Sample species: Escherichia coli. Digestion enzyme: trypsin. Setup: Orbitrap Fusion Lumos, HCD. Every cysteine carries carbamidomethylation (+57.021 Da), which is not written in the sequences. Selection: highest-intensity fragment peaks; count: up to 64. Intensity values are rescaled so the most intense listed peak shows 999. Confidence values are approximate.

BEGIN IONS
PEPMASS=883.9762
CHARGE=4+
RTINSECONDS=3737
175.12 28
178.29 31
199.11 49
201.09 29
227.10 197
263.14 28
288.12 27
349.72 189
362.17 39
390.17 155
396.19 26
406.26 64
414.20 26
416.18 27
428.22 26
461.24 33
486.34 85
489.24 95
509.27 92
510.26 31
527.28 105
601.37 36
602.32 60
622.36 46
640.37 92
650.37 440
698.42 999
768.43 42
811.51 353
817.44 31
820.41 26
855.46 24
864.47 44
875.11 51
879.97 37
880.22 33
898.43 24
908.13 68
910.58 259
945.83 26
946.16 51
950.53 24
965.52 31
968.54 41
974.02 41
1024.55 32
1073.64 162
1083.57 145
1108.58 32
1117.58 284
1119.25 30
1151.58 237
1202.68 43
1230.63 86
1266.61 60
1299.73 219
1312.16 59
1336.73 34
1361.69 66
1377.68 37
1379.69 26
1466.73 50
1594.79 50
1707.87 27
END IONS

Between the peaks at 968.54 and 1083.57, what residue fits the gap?
Peak-to-peak difference 115.03; matches aspartate (D), residue mass 115.03.

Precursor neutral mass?
The expression (m/z − 1.00728) × 4 evaluates to 3531.876 Da.

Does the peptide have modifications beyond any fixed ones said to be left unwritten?
Modifications to report: none.

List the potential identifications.
EAVNLIQSLDPRPGQSIQTGEPEYVIPDVLVR - 0.99

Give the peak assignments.
y1	175.12
int. EP-CO	199.11
b2	201.09
int. EP	227.10
int. YV	263.14
int. TGE	288.12
y6++	349.72
int. PEY	390.17
b4-H2O	396.19
y7++	406.26
b4	414.20
int. QTGE	416.18
y4	486.34
int. PEYV	489.24
b5-H2O	509.27
b5-NH3	510.26
b5	527.28
y5	601.37
int. PEYVI	602.32
b6-H2O	622.36
b6	640.37
y11++	650.37
y6	698.42
b7	768.43
y7	811.51
y22+++	817.44
b8	855.46
y8	910.58
b9-H2O	950.53
b18-NH3++	965.52
b9	968.54
b18++	974.02
b19++	1024.55
y9	1073.64
b10	1083.57
b21-H2O++	1108.58
b21++	1117.58
y10	1202.68
b23++	1230.63
y11	1299.73
b24++	1312.16
b12	1336.73
b25++	1361.69

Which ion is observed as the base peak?
m/z 698.42 is y6: the last 6 residues (PDVLVR), charge 1+.

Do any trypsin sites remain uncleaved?
None were missed.

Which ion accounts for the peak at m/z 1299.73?
m/z 1299.73 represents y11, namely the last 11 residues (PEYVIPDVLVR), charge 1+.